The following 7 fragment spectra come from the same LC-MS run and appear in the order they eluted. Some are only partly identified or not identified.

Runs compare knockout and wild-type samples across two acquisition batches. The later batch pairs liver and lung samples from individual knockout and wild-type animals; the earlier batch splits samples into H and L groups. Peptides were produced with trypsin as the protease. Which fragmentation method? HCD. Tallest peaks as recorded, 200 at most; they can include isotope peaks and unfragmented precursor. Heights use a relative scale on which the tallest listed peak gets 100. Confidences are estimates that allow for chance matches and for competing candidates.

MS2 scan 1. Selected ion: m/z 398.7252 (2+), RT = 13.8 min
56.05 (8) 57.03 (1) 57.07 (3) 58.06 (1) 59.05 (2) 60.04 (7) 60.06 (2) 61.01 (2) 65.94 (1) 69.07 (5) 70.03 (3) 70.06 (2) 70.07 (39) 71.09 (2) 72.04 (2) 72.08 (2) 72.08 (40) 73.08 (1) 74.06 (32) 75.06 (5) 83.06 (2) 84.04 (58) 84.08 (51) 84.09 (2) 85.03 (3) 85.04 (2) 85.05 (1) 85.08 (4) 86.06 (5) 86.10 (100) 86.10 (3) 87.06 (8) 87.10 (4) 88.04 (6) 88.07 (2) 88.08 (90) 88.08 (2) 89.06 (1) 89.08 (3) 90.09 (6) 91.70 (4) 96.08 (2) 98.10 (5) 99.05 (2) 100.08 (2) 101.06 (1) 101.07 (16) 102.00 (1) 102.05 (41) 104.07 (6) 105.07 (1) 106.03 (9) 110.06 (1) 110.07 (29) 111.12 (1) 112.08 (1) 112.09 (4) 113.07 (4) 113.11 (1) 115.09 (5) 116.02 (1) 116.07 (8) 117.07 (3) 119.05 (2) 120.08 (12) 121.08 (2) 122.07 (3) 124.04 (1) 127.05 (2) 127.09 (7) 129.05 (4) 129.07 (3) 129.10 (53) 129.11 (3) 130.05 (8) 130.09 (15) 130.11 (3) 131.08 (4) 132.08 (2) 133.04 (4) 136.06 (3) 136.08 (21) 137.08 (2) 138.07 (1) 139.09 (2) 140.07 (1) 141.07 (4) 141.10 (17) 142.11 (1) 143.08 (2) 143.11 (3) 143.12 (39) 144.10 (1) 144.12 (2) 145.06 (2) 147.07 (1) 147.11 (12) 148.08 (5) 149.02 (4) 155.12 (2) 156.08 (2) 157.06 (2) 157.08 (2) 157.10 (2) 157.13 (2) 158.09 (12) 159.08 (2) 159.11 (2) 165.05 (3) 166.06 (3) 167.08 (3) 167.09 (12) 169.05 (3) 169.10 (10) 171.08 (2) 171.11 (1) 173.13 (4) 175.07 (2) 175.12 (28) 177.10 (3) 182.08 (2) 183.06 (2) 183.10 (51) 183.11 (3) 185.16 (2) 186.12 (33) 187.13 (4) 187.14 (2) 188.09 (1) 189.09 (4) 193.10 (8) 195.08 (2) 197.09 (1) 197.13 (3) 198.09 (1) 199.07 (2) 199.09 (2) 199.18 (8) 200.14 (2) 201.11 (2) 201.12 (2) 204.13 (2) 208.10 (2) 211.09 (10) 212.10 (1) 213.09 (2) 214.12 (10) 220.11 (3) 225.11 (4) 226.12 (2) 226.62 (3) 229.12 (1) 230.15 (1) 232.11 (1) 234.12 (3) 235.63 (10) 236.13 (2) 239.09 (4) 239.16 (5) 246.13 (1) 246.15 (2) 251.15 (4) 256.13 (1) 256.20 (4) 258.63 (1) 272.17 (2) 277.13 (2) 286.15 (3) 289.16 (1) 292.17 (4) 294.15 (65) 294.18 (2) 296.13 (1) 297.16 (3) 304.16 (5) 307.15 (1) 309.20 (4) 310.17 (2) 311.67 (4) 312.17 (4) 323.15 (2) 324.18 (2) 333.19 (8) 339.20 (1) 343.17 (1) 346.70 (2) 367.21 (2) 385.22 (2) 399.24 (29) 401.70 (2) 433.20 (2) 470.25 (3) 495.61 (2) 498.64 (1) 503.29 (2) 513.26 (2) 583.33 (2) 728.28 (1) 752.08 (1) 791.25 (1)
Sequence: unknown

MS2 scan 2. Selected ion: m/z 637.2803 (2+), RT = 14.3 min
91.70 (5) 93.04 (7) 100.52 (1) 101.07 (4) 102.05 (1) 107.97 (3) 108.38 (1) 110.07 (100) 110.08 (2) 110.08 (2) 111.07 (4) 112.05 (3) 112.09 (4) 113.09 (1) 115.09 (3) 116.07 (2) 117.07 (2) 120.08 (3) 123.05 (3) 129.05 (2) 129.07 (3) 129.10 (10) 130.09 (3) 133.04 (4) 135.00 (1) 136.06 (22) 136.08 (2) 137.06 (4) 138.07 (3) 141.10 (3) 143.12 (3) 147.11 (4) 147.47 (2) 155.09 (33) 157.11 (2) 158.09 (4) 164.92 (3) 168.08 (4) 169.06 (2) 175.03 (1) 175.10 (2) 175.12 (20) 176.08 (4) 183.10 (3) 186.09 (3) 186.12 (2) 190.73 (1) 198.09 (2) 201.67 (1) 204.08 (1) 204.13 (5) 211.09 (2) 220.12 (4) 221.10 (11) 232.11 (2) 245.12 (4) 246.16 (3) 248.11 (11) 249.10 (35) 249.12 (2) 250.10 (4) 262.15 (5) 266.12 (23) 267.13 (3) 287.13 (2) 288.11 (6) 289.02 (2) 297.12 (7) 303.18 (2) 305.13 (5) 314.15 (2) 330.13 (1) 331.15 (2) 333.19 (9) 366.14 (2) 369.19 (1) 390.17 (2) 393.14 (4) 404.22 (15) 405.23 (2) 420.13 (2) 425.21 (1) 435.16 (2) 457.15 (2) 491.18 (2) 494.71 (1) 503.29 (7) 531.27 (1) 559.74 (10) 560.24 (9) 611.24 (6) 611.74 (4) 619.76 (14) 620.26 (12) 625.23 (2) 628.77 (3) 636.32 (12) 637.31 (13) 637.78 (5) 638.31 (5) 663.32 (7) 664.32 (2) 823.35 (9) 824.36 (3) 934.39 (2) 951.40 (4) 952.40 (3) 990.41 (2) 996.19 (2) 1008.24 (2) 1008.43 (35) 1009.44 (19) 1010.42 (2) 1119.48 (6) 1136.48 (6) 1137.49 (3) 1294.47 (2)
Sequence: HQGQC[Carbamidomethyl]C[Carbamidomethyl]VAASR (very strong, 99%)
Mods: carbamidomethylation on C5 and carbamidomethylation on C6
Chemical formula: C48H80N20O17S2
Annotated peaks:
mz,ion
175.12,y1 +R
262.15,y2 +S
333.19,y3 +A
404.22,y4 +A
503.29,y5 +V
663.32,y6 +C[Carbamidomethyl]
823.35,y7 +C[Carbamidomethyl]
951.40,y8 +Q
1008.43,y9 +G
1136.48,y10 +Q
266.12,b2 +HQ
611.24,b5 +GQC[Carbamidomethyl]
157.11,y1-H2O
158.09,y1-NH3
245.12,y2-NH3
934.39,y8-NH3
990.41,y9-H2O
559.74,y10-H2O(2+)
248.11,b2-H2O
249.10,b2-NH3
305.13,b3-H2O
297.12,b5-H2O(2+)
628.77,precursor-NH3(2+)
186.09,internal-QG
314.15,internal-QGQ
420.13,internal-C[Carbamidomethyl]C[Carbamidomethyl]V
491.18,internal-C[Carbamidomethyl]C[Carbamidomethyl]VA
101.07,imm. Q
110.07,imm. H
112.09,imm. R-NH3
133.04,imm. C(cam)
111.07,imm. H isotope
250.10,b2-NH3 isotope
267.13,b2 isotope
405.23,y4 isotope
560.24,y10-H2O(2+) isotope
664.32,y6 isotope
824.36,y7 isotope
952.40,y8 isotope
1009.44,y9 isotope

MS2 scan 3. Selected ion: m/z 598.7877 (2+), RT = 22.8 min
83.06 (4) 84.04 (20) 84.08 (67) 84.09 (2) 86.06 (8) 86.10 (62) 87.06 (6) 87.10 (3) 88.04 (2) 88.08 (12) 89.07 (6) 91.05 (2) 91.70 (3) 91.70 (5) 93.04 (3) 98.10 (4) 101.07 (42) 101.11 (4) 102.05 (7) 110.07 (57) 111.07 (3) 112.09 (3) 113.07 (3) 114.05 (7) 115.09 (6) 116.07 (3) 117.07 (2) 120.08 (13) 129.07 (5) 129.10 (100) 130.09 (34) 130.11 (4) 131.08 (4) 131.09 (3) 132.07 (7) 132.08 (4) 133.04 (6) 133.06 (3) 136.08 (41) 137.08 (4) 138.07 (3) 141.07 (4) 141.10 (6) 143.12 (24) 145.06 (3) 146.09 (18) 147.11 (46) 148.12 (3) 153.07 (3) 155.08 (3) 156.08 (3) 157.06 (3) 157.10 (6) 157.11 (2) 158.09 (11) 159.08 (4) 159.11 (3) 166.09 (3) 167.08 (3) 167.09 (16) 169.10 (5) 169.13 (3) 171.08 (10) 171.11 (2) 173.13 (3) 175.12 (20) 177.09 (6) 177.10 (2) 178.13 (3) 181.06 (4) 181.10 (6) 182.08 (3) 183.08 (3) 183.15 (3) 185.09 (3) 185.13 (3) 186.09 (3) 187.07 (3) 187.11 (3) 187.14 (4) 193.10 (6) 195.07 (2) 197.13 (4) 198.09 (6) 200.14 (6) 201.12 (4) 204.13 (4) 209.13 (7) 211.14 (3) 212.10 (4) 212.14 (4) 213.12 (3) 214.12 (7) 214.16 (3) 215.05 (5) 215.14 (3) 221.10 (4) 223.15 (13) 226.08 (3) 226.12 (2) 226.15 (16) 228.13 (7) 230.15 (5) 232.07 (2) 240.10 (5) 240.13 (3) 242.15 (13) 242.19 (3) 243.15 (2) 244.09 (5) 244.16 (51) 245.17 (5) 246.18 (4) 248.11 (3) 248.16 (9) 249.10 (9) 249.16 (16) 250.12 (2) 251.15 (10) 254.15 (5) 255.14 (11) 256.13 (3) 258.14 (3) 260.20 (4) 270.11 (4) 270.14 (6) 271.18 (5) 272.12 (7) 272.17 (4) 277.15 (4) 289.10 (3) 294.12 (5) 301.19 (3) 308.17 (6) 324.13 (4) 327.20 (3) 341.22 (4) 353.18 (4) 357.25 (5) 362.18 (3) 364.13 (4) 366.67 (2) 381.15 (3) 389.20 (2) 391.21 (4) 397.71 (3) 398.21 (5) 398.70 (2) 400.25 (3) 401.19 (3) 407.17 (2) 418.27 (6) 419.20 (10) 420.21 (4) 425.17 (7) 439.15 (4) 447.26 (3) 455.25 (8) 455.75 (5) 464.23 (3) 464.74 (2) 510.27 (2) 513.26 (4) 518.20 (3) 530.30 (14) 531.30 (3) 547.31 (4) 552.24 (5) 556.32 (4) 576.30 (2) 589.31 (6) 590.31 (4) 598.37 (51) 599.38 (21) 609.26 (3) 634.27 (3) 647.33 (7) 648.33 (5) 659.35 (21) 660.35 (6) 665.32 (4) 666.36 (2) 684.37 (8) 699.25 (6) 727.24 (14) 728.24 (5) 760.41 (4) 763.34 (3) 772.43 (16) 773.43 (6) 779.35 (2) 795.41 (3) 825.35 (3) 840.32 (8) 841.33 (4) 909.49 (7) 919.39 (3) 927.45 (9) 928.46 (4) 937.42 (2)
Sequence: [Carbamidomethyl]-AC[Carbamidomethyl]DEGHIIPK (strong, 85%)
Mods: carbamidomethylation on the N-terminus and carbamidomethylation on C2
Chemical formula: C50H81N15O17S
Annotated peaks:
mz,ion
147.11,y1 +K
244.16,y2 +P
357.25,y3 +I
129.07,b1 +[Carbamidomethyl]-A
289.10,b2 +C[Carbamidomethyl]
727.24,b6
364.13,b6(2+)
840.32,b7 +I
129.10,y1-H2O
130.09,y1-NH3
226.15,y2-H2O
101.07,a1
699.25,a6
308.17,internal-GHI
324.13,internal-EGH
439.15,internal-DEGH
84.04,imm. E-H2O
84.08,imm. K-NH3
86.10,imm. L/I
88.04,imm. D
101.11,imm. K
102.05,imm. E
110.07,imm. H
133.04,imm. C(cam)
87.10,imm. L/I isotope
111.07,imm. H isotope
130.11,y1-H2O isotope
131.09,y1-NH3 isotope
148.12,y1 isotope
245.17,y2 isotope
728.24,b6 isotope
841.33,b7 isotope

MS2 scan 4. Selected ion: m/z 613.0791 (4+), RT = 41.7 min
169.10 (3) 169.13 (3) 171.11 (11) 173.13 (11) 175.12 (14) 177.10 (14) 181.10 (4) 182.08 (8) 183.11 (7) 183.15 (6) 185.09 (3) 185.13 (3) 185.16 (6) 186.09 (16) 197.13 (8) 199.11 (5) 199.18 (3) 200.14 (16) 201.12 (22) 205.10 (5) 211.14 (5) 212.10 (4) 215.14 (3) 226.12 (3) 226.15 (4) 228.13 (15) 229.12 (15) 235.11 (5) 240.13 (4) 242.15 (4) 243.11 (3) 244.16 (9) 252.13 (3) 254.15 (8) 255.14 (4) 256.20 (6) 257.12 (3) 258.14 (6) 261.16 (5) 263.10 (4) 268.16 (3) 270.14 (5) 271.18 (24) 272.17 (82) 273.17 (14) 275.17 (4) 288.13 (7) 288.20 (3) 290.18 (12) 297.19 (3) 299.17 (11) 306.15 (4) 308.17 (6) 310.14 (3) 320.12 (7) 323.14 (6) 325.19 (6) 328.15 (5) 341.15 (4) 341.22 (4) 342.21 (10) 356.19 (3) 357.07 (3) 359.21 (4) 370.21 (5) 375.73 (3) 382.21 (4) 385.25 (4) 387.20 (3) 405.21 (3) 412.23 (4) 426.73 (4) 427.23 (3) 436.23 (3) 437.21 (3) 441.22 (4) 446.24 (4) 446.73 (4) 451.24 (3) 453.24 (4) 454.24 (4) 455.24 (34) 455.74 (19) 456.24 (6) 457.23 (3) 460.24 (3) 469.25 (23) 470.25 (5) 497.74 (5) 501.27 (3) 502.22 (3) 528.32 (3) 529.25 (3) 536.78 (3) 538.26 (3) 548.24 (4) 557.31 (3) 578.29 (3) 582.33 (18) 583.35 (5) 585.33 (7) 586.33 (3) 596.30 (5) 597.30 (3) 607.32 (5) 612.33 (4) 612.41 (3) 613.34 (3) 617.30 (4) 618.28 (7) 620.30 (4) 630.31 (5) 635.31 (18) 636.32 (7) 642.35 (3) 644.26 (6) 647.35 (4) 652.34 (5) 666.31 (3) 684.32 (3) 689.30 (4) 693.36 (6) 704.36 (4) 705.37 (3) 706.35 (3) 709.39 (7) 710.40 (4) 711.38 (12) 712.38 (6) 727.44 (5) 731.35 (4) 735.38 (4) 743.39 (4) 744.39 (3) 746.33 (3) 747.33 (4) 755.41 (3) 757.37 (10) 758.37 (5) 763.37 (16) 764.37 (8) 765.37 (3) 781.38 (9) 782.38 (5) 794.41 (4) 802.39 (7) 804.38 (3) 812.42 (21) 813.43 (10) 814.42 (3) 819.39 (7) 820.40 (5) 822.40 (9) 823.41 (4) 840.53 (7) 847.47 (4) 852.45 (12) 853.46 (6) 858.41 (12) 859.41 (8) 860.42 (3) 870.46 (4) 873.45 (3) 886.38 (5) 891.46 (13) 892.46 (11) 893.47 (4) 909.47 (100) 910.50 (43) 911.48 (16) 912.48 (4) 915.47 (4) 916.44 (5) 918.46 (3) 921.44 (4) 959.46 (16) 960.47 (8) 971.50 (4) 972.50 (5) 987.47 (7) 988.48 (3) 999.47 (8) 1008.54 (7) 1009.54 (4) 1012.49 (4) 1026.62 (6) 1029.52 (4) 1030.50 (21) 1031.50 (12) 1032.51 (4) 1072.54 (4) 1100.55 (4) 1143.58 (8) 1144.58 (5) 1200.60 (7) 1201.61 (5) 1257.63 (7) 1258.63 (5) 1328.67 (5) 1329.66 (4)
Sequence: AGGLATTGDKDILDIVPTEIH[Carbamidomethyl]QK (moderate, 75%)
Annotated peaks:
mz,ion
275.17,y2 +QK
469.25,y3 +H[Carbamidomethyl]
582.33,y4 +I
711.38,y5 +E
356.19,y5(2+)
812.42,y6 +T
909.47,y7 +P
455.24,y7(2+)
1008.54,y8 +V
755.41,y20(3+)
186.09,b3 +AGG
299.17,b4 +L
370.21,b5 +A
987.47,b11
1100.55,b12 +I
607.32,b13(2+) +L
1328.67,b14 +D
258.14,y2-NH3
451.24,y3-H2O
693.36,y5-H2O
794.41,y6-H2O
891.46,y7-H2O
446.24,y7-H2O(2+)
453.24,b6-H2O
1143.58,b22-NH3(2+)
271.18,a4
228.13,internal-GGL
242.15,internal-GLA
310.14,internal-PTE-H2O
328.15,internal-PTE
436.23,internal-IH[Carbamidomethyl]Q
437.21,internal-EIH[Carbamidomethyl]
538.26,internal-TEIH[Carbamidomethyl]
635.31,internal-PTEIH[Carbamidomethyl]
763.37,internal-PTEIH[Carbamidomethyl]Q
455.74,y7(2+) isotope
456.24,y7(2+) 2nd isotope
470.25,y3 isotope
636.32,internal-PTEIH[Carbamidomethyl] isotope
712.38,y5 isotope
764.37,internal-PTEIH[Carbamidomethyl]Q isotope
813.43,y6 isotope
814.42,y6 2nd isotope
988.48,b11 isotope
1009.54,y8 isotope
1329.66,b14 isotope

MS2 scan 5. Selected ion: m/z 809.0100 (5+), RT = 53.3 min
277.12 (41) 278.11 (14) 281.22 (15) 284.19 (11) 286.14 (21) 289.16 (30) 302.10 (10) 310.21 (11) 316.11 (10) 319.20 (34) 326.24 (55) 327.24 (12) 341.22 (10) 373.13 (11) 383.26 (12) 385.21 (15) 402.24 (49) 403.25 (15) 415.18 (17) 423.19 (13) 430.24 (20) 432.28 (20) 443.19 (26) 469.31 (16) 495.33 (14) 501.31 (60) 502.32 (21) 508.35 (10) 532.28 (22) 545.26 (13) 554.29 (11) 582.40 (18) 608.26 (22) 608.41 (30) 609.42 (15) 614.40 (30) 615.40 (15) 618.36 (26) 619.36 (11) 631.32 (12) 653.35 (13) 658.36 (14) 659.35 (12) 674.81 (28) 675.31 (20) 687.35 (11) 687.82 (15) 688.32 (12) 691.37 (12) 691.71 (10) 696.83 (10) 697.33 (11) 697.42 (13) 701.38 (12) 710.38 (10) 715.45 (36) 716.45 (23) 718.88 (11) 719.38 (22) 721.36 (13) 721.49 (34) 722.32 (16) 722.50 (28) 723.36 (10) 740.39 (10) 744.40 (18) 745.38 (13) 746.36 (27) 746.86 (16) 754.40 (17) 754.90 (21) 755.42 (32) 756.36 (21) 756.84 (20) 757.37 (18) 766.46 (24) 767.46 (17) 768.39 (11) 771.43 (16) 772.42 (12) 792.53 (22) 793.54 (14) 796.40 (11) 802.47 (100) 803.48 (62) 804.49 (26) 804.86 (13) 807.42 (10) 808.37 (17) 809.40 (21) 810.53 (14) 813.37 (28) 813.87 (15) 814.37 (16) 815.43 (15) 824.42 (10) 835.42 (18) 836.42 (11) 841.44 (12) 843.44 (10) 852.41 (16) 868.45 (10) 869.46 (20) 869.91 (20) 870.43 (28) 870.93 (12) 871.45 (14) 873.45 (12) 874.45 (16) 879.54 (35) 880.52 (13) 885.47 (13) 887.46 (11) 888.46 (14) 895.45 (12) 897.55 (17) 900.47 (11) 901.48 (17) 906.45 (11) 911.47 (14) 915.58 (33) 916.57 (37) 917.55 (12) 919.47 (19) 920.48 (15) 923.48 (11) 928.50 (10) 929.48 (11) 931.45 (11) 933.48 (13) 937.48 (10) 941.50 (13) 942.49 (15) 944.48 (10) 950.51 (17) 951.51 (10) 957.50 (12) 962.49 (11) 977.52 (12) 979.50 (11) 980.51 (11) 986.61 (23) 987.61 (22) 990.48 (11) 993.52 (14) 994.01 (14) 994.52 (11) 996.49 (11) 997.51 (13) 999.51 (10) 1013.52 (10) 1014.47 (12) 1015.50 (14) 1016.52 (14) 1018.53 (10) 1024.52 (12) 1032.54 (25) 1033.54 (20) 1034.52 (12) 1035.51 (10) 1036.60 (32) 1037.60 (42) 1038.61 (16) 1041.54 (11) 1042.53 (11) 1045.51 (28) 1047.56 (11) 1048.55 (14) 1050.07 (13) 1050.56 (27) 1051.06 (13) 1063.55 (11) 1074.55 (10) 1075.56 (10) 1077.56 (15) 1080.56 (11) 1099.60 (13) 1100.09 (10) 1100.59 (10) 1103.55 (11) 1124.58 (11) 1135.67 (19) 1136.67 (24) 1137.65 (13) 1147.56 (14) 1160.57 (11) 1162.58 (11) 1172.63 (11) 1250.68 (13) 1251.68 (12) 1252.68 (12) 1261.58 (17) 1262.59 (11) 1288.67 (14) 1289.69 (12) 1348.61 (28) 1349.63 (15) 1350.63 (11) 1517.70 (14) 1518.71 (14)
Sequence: [Carbamidomethyl]-DELGLNKYMESDGIKVAGLLVLNYSNDYNHWLATK (very weak, 35%)
Annotated peaks:
mz,ion
319.20,y3 +ATK
432.28,y4 +L
618.36,y5 +W
755.42,y6 +H
869.46,y7 +N
1032.54,y8 +Y
1147.56,y9 +D
1261.58,y10 +N
1348.61,y11 +S
674.81,y11(2+)
756.36,y12(2+) +Y
813.37,y13(2+) +N
869.91,y14(2+) +L
302.10,b2 +[Carbamidomethyl]-DE
415.18,b3 +L
990.48,b8
768.39,b21(3+)
1015.50,y8-NH3
804.86,y13-NH3(2+)
962.49,a8
619.36,y5 isotope
675.31,y11(2+) isotope
813.87,y13(2+) isotope
814.37,y13(2+) 2nd isotope
1033.54,y8 isotope
1262.59,y10 isotope

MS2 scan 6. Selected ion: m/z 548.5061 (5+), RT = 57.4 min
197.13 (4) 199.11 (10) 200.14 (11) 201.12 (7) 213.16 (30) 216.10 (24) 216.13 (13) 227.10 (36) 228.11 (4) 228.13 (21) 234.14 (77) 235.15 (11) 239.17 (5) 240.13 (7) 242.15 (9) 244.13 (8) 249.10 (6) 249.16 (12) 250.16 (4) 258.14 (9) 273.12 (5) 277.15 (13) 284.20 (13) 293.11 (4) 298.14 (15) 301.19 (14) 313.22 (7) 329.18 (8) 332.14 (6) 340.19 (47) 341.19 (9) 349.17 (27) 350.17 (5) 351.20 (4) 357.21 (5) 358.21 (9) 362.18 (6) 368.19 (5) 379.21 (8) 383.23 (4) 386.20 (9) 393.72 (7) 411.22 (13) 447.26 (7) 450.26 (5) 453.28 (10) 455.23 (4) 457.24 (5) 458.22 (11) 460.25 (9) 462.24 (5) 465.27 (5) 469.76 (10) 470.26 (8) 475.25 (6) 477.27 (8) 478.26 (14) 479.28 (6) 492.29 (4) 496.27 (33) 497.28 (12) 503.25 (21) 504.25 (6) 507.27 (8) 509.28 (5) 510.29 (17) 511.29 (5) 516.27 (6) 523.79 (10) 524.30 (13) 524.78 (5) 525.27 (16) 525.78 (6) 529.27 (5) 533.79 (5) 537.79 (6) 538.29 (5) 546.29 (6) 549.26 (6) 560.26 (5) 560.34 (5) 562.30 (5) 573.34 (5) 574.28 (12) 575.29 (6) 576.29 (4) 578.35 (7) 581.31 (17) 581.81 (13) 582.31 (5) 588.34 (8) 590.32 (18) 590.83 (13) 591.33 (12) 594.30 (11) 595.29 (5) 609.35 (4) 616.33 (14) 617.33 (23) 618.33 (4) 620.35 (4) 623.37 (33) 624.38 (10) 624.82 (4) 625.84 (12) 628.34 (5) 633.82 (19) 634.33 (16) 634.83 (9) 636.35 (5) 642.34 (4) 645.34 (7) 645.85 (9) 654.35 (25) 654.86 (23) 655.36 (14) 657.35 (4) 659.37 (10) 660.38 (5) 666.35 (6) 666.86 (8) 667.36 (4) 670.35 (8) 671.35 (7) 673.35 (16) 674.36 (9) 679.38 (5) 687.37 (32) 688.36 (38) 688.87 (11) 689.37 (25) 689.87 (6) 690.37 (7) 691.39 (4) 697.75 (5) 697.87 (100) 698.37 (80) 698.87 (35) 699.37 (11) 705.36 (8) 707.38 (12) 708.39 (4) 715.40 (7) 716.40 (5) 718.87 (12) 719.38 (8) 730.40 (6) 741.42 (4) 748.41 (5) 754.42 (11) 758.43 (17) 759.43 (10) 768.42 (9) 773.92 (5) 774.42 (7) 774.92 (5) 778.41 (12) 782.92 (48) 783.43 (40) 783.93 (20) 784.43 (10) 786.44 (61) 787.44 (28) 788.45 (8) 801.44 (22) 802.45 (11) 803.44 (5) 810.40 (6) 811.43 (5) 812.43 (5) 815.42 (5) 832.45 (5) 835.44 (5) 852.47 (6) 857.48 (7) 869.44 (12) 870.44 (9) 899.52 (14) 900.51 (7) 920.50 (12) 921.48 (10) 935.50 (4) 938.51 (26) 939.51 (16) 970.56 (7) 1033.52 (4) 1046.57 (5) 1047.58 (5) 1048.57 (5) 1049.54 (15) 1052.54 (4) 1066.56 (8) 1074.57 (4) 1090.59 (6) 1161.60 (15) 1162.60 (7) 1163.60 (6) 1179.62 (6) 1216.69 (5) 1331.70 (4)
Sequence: IVAPELYIAVGISGAIQH[Carbamidomethyl]LAGMKDSK (very weak, 25%)
Annotated peaks:
mz,ion
234.14,y2 +SK
349.17,y3 +D
477.27,y4 +K
835.44,y16(2+)
1179.62,y22(2+)
213.16,b2 +IV
284.20,b3 +A
510.29,b5 +PE
623.37,b6 +L
786.44,b7 +Y
899.52,b8 +I
970.56,b9 +A
216.13,y2-H2O
332.14,y3-NH3
216.10,internal-SGA
228.13,internal-AVG
240.13,internal-GIS-H2O
242.15,internal-GAI
258.14,internal-GIS
298.14,internal-APE
329.18,internal-ISGA
340.19,internal-PEL
357.21,internal-VGIS
379.21,internal-H[Carbamidomethyl]LA
411.22,internal-APEL
447.26,internal-YIAV
503.25,internal-PELY
507.27,internal-AIQH[Carbamidomethyl]
616.33,internal-PELYI
687.37,internal-PELYIA
235.15,y2 isotope
341.19,internal-PEL isotope
350.17,y3 isotope
504.25,internal-PELY isotope
511.29,b5 isotope
624.38,b6 isotope
787.44,b7 isotope
788.45,b7 2nd isotope

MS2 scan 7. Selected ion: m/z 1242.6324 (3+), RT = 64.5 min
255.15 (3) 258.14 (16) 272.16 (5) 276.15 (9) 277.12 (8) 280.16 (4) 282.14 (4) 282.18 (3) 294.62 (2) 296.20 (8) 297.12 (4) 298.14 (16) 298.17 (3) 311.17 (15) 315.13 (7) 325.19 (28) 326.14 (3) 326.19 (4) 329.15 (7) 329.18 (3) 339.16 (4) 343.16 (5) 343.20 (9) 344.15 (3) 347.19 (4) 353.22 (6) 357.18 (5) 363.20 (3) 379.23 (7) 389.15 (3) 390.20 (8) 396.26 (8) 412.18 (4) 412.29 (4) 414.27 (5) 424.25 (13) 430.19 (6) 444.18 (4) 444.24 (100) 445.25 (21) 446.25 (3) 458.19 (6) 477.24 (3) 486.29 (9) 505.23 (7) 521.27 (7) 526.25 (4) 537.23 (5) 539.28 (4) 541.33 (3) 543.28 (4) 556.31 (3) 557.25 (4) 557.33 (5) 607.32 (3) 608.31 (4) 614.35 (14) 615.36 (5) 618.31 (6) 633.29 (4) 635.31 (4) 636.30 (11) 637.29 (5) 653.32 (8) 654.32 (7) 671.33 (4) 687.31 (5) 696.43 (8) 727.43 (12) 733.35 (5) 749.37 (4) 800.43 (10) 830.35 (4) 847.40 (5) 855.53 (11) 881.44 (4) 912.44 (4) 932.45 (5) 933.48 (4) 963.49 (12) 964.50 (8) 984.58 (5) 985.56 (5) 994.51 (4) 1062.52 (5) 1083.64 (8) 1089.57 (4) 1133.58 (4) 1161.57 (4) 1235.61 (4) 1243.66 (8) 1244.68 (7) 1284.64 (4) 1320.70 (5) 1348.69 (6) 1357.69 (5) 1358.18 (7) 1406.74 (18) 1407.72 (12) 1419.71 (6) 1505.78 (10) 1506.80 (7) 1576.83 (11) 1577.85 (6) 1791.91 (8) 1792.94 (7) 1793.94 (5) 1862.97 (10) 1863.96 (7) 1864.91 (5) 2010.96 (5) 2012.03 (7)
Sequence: AGLTVNDIDIFEINEAFASQAVYC[Carbamidomethyl]VEKLGIPAEK at M+1 (strong, 95%)
Mods: carbamidomethylation on C24
Chemical formula: C167H262N40O54S
Annotated peaks:
mz,ion
276.15,y2 +EK
347.19,y3 +A
444.24,y4 +P
557.33,y5 +I
614.35,y6 +G
727.43,y7 +L
855.53,y8 +K
984.58,y9 +E
1083.64,y10 +V
1406.74,y12 +YC[Carbamidomethyl]
1505.78,y13 +V
1576.83,y14 +A
1791.91,y16 +SQ
1862.97,y17 +A
343.20,b4
556.31,b6 +VN
671.33,b7 +D
258.14,y2-H2O
329.18,y3-H2O
1348.69,y24-NH3(2+)
325.19,b4-H2O
424.25,b5-H2O
539.28,b6-NH3
653.32,b7-H2O
881.44,b9-H2O
994.51,b10-H2O
272.16,internal-GLT
277.12,internal-FE
297.12,internal-NEA-H2O
298.14,internal-PAE
315.13,internal-NEA
329.15,internal-VND
339.16,internal-EIN-H2O
343.16,internal-NDI
357.18,internal-EIN
389.15,internal-C[Carbamidomethyl]VE
390.20,internal-IFE
412.29,internal-KLGI
430.19,internal-TVND
458.19,internal-NDID
505.23,internal-DIFE
326.19,b4-H2O isotope
445.25,y4 isotope
446.25,y4 2nd isotope
654.32,b7-H2O isotope
1577.85,y14 isotope
1863.96,y17 isotope